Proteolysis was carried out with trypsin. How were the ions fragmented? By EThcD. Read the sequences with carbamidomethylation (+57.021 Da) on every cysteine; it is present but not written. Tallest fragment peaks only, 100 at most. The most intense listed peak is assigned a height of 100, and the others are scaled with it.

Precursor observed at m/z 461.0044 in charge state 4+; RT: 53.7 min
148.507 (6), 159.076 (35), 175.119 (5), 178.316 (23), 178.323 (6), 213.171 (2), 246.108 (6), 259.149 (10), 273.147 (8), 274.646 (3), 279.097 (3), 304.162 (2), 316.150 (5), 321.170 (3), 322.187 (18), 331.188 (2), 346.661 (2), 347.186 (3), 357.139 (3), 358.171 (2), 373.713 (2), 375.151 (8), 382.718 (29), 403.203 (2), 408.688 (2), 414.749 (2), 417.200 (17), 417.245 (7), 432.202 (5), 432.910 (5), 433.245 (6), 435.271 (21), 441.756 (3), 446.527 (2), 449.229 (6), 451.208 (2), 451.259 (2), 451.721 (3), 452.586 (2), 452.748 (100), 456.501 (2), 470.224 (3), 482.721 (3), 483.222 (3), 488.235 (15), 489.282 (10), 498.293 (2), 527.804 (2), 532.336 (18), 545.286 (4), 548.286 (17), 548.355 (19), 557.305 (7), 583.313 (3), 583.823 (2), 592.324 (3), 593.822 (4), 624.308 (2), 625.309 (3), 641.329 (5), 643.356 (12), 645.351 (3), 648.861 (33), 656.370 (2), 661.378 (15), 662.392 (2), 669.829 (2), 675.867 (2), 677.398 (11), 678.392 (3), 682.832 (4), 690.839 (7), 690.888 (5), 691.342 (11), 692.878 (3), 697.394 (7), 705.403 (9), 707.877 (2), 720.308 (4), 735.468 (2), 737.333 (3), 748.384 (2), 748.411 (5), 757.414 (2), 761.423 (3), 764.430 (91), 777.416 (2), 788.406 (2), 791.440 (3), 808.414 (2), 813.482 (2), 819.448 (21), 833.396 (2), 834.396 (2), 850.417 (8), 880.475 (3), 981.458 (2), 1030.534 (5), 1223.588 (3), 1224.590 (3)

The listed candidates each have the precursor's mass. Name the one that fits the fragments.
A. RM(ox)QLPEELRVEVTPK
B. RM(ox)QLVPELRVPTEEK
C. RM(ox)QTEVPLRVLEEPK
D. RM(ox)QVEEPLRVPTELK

Answer: A
Matched fragment ions of the b, y, c and z series: 21 for A, 12 for B, 6 for C and 6 for D.

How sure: near certain, 99%
What each peak is: b4++ (273.147); c2 (321.170); y7++ (414.749); b3 (432.202); y11+++ (432.910); y11+++ isotope (433.245); c3 (449.229); parent-H2O++++ (456.501); z9++ (527.804); b4 (545.286); z5 (557.305); z10++ (592.324); c9++ (593.822); b5-NH3 (625.309); c10++ (643.356); y11++ (648.861); z6 (656.370); z12++ (697.394); y12++ (705.403); c11++ (707.877); c12++ (757.414); z13++ (761.423); c6 (788.406); z7+H (813.482); c8 (1030.534)
Further peaks fit a co-eluting peptide: SASELIFR (2+, m/z 461.75): b2 (159.076); y1 (175.119); b3 (246.108); y2 (322.187); b4 (375.151); y3 (435.271); b5 (488.235); y4 (548.355); y5 (677.398); b7 (748.384); y6 (764.430)